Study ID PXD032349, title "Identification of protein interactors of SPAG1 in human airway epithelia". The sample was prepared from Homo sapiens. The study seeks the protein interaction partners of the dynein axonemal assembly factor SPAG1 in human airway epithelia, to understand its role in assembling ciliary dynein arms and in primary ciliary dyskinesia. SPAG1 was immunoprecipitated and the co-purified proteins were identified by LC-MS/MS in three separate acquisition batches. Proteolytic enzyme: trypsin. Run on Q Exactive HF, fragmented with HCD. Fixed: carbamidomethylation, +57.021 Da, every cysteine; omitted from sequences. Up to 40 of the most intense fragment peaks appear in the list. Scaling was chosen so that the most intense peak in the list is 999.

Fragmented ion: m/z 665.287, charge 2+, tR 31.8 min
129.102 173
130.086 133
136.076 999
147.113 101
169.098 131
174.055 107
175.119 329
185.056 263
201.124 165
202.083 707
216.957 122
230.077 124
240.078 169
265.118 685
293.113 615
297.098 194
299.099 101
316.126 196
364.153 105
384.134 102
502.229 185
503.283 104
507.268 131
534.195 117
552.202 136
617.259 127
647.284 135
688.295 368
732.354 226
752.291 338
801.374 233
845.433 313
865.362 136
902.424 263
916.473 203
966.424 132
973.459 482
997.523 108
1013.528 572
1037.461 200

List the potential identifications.
1. YEATIADM[Oxidation]EDR (near certain, 99%)

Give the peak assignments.
imm(Y) (136.076); y1 (175.119); a2 (265.118); b2 (293.113); b3 (364.153); y4-CH4SO (502.229); y5-CH4SO (617.259); y6-CH4SO (688.295); y6 (752.291); y7-CH4SO (801.374); y8-CH4SO (902.424); y8 (966.424); y9-CH4SO (973.459); y9 (1037.461)
Further peaks fit a co-eluting peptide: NSNPALNDNLEK (2+), giving y1 (147.113); b2 (202.083); b3 (316.126); y4 (503.283); y6 (732.354); y8 (916.473); y9 (1013.528)